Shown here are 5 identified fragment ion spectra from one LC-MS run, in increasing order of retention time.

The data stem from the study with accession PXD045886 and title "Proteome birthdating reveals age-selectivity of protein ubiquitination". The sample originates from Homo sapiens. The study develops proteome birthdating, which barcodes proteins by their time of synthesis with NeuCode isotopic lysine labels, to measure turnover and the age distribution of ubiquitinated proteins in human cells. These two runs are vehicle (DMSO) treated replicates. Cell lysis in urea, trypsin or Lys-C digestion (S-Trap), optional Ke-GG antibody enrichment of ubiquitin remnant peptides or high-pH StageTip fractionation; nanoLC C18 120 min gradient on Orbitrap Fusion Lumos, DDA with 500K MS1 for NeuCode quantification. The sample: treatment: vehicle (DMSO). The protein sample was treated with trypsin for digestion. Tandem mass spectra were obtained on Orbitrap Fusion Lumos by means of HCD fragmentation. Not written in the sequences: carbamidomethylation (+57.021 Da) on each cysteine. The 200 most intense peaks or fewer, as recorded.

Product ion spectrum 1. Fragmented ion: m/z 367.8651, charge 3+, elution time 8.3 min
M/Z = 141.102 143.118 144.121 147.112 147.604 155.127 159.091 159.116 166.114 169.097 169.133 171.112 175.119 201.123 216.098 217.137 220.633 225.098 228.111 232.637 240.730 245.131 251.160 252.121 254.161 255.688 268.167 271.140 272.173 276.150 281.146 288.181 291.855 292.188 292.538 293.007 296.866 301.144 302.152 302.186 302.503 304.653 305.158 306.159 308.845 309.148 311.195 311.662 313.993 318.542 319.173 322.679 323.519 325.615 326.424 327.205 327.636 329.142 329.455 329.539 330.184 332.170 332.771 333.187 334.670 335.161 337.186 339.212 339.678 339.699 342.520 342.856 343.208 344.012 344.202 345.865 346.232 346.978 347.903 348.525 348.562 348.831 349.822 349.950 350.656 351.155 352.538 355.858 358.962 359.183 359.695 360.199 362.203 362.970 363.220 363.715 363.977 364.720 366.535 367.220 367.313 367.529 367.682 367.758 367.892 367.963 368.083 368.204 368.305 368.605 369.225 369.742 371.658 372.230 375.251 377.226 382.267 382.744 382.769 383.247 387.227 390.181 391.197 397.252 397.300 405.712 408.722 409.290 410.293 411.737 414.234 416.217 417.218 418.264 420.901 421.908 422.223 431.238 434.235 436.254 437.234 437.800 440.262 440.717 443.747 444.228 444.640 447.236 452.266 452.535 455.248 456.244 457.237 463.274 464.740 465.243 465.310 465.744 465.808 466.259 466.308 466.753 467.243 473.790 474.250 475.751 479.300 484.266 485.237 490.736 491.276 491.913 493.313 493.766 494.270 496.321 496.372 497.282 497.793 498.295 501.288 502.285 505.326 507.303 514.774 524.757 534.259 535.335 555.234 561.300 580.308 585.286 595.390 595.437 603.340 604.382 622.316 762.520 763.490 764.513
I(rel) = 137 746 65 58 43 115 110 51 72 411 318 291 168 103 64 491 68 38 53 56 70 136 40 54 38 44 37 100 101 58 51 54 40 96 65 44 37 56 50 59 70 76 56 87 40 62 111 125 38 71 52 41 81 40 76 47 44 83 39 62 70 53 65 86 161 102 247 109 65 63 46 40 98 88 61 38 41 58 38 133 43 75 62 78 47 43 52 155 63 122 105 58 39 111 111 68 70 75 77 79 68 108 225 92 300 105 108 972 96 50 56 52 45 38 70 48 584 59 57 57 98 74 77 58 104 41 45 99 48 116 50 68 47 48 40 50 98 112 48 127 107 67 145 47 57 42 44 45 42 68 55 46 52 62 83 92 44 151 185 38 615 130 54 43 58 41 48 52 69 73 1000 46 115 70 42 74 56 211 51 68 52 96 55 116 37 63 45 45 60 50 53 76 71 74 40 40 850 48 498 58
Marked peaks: 175.119 [y1] | 272.173 [y2] | 343.208 [y3] | 440.262 [y4] | 220.633 [y4^2+] | 497.282 [y5] | 443.747 [y7^2+] | 216.098 [b2] | 254.161 [y2-H2O]
Rank 1: SQFK(+114.04)GPAPR - 90%
Modified residues: a diglycine remnant of ubiquitin on K4
Calculated mass: 1100.5727 Da
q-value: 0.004
Order not fixed by the main ion series: S1-Q2, F3-K4

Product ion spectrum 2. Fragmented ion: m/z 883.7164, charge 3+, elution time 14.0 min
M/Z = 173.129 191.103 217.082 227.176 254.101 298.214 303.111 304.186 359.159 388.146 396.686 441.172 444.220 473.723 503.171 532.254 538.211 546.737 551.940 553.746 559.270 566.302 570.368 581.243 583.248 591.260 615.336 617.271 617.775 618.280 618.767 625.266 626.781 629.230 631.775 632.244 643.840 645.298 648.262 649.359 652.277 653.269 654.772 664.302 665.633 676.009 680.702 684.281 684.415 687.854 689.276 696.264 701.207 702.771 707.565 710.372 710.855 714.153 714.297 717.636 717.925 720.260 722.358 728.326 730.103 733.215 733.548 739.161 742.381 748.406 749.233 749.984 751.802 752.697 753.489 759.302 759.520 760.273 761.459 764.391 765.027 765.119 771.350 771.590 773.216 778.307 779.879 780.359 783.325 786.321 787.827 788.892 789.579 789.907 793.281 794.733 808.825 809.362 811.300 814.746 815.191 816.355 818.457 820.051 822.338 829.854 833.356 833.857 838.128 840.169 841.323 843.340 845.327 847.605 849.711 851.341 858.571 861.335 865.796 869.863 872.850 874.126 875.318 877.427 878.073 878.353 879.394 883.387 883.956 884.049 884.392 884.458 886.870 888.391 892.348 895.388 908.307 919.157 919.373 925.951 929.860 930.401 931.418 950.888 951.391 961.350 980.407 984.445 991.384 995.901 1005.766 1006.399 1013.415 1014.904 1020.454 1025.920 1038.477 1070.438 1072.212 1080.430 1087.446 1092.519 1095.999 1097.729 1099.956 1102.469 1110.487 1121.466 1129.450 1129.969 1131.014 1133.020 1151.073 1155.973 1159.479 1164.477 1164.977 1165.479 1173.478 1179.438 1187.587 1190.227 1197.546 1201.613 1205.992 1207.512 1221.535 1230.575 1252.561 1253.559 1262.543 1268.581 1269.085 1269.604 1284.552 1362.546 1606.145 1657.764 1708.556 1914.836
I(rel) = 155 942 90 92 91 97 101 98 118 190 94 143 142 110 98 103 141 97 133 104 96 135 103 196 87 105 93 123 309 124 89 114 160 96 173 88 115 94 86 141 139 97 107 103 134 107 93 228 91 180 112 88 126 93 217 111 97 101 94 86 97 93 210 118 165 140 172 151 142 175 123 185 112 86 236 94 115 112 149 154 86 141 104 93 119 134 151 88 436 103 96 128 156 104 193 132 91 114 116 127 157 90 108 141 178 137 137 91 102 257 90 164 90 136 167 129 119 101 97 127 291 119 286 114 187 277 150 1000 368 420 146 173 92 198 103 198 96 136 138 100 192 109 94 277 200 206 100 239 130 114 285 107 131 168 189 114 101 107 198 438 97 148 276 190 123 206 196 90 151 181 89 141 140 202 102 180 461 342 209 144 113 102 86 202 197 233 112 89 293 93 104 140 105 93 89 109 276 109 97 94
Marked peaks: 191.103 [y2] | 304.186 [y3] | 877.427 [y9] | 645.298 [b7] | 895.388 [b9] | 1110.487 [b11] | 591.260 [b12^2+] | 1252.561 [b13] | 626.781 [b13^2+] | 851.341 [b17^2+] | 886.870 [b18^2+] | 950.888 [b19^2+] | 1080.430 [b22^2+] | 1129.969 [b23^2+] | 1173.478 [b24^2+] | 878.353 [b9-NH3] | 546.737 [b11-H2O^2+] | 617.775 [b13-H2O^2+] | 1164.977 [b24-NH3^2+] | 303.111 [int. AAC] | 359.159 [int. GSDV] | 388.146 [int. QGSD] | 444.220 [int. SGGK(+114.04)] | 618.280 [b13-H2O^2+ isotope] | 951.391 [b19^2+ isotope] | 1165.479 [b24-NH3^2+ isotope] | 1253.559 [b13 isotope]
Rank 1: SSGGK(+114.04)GGSYSQAACSDSAQGSDVSLTA - 90%
Modified residues: a diglycine remnant of ubiquitin on K5
Calculated mass: 2648.1256 Da
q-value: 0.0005
Order not fixed by the main ion series: S1-G7, S8-Y9, S10-Q11, C14-S17, G20-D22, T26-A27

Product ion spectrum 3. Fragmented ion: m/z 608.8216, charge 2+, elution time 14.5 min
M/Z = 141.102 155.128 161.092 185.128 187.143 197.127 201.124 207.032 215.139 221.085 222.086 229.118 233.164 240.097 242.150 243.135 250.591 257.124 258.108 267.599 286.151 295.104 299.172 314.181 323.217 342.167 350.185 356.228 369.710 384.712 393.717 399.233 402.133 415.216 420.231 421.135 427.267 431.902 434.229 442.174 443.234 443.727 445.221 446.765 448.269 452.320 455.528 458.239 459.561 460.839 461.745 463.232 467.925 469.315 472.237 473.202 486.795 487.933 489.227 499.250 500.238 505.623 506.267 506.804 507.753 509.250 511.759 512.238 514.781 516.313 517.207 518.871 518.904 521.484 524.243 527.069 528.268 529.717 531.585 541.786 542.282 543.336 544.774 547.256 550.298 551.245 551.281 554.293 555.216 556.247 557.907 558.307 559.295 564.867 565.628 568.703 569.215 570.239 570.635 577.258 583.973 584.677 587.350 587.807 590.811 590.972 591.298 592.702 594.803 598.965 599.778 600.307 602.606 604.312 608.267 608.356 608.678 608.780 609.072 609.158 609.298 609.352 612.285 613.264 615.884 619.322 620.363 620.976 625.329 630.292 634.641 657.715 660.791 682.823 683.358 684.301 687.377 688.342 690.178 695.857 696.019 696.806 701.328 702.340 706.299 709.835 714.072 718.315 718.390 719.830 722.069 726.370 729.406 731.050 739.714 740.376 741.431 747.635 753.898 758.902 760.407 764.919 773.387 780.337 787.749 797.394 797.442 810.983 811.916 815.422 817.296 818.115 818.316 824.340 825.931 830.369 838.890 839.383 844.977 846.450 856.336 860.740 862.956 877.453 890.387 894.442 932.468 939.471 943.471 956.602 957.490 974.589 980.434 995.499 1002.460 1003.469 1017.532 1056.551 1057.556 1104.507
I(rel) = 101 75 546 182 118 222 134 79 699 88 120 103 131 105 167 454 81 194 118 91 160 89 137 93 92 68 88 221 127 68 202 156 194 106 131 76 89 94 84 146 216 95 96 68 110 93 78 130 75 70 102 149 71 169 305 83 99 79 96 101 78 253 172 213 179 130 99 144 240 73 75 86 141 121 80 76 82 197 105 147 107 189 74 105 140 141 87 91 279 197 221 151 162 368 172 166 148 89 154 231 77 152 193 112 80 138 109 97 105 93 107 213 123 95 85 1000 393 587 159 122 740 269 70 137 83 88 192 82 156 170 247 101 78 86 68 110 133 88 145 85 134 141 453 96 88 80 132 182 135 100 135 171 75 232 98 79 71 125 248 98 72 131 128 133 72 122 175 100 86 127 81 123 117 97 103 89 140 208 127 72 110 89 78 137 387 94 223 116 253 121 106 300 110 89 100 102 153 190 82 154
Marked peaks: 161.092 [y2] | 516.313 [y4] | 587.350 [y5] | 718.390 [y6] | 846.450 [y7] | 243.135 [b2] | 499.250 [b4] | 630.292 [b5] | 701.328 [b6] | 943.471 [b7] | 472.237 [b7^2+] | 1056.551 [b8] | 415.216 [y7-NH3^2+] | 957.490 [y8-NH3] | 612.285 [b5-H2O] | 613.264 [b5-NH3] | 684.301 [b6-NH3] | 463.232 [b7-H2O^2+] | 215.139 [a2] | 600.307 [prec-NH3^2+] | 427.267 [int. AK(+114.04)I] | 445.221 [int. MAK(+114.04)] | 517.207 [int. EQQM] | 558.307 [int. MAK(+114.04)I] | 1057.556 [b8 isotope]
Rank 1: LEQQMAK(+114.04)IAA - 99%
Modified residues: a diglycine remnant of ubiquitin on K7
Calculated mass: 1215.6282 Da
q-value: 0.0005
Order not fixed by the main ion series: L1-E2

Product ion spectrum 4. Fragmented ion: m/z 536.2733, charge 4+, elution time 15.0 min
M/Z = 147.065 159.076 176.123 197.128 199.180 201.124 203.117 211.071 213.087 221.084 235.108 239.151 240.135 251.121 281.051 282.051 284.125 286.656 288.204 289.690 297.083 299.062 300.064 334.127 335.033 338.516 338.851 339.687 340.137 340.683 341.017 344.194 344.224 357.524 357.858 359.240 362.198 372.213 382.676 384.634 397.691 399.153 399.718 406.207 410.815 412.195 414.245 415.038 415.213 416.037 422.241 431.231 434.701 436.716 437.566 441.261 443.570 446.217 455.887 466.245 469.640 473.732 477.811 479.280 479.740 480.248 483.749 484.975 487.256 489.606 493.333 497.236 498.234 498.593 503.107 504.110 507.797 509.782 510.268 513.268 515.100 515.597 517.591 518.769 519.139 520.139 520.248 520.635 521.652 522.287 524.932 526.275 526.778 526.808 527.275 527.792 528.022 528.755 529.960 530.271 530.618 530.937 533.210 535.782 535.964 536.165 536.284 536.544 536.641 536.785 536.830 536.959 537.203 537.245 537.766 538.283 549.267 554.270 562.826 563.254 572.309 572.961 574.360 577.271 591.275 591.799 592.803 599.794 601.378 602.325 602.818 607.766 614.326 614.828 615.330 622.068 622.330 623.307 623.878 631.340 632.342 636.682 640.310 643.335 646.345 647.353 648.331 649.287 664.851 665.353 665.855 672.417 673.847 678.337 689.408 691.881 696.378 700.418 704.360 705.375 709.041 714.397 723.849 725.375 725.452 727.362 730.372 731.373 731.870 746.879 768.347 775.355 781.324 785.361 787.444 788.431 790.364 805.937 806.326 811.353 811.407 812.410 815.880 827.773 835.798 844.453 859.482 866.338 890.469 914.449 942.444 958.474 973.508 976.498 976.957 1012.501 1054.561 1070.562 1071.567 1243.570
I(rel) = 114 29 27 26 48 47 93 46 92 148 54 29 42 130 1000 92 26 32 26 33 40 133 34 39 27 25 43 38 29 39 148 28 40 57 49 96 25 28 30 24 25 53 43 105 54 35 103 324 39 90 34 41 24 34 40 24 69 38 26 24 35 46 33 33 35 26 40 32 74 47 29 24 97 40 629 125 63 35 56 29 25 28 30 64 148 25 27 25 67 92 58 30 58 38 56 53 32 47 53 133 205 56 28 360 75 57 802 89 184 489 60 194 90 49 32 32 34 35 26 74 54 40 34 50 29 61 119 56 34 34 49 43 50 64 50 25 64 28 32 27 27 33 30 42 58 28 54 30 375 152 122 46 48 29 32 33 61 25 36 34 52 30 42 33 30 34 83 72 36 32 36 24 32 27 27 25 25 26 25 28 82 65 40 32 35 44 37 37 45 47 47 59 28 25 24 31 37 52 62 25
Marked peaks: 288.204 [y2] | 359.240 [y3] | 601.378 [y4] | 672.417 [y5] | 787.444 [y6] | 973.508 [y8] | 487.256 [y8^2+] | 1070.562 [y9] | 357.524 [y9^3+] | 592.803 [y10^2+] | 723.849 [y12^2+] | 159.076 [b2] | 414.245 [b4] | 696.378 [b7] | 811.407 [b8] | 406.207 [b8^2+] | 958.474 [b9] | 479.740 [b9^2+] | 526.778 [y9-H2O^2+] | 240.135 [b3-H2O] | 339.687 [b7-H2O^2+] | 397.691 [b8-NH3^2+] | 357.858 [y9^3+ isotope] | 527.275 [y9-H2O^2+ isotope] | 812.410 [b8 isotope] | 1071.567 [y9 isotope]
Rank 1: GTVRPANDFNPDADAK(+114.04)ALR - 90%
Modified residues: a diglycine remnant of ubiquitin on K16
Calculated mass: 2141.0614 Da
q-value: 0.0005
Order not fixed by the main ion series: G1-T2, V3-R4, P5-N7, D12-A13, L18-R19

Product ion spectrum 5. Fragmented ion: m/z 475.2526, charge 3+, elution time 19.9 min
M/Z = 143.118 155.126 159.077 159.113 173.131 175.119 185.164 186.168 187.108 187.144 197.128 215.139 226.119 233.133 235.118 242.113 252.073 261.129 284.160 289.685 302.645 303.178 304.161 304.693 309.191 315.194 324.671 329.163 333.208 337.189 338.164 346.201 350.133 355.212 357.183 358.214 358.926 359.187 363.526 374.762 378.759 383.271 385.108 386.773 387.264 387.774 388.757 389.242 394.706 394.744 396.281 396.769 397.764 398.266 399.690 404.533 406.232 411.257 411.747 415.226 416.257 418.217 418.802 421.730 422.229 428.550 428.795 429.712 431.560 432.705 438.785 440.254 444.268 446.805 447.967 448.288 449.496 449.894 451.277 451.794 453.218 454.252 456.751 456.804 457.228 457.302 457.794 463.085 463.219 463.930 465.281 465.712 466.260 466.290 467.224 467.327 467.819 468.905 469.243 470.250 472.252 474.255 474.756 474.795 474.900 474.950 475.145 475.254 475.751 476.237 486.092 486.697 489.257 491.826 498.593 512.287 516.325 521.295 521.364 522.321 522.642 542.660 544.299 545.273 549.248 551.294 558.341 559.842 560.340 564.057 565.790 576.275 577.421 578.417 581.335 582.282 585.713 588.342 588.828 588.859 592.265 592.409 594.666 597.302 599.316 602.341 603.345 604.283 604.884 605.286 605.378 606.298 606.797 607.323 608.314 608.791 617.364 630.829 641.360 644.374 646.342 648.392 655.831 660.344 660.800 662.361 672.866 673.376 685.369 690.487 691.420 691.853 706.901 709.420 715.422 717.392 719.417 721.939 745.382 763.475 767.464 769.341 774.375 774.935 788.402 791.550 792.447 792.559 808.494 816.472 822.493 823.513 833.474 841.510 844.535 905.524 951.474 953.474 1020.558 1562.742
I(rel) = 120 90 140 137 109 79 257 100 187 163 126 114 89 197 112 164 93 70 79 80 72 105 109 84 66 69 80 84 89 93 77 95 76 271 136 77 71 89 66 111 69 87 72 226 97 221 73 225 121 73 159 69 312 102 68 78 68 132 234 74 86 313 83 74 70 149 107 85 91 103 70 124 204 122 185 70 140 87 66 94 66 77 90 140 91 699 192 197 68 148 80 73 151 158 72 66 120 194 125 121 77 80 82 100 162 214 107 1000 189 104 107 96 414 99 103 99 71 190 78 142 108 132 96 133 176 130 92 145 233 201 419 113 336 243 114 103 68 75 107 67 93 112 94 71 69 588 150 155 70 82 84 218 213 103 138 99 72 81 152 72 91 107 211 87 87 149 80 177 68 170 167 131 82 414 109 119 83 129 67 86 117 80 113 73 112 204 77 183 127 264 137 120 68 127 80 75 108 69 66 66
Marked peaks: 175.119 [y1] | 304.161 [y2] | 467.224 [y3] | 604.283 [y4] | 302.645 [y4^2+] | 359.187 [y5^2+] | 788.402 [y6] | 394.706 [y6^2+] | 951.474 [y7] | 606.298 [y9^2+] | 404.533 [y9^3+] | 655.831 [y10^2+] | 185.164 [a2] | 475.254 [prec^3+] | 605.286 [y4 isotope] | 606.797 [y9^2+ isotope]
Rank 1: LVM(+15.99)LYALHYER - 90%
Modified residues: oxidation on M3
Calculated mass: 1422.7330 Da
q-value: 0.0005
Order not fixed by the main ion series: M3-L4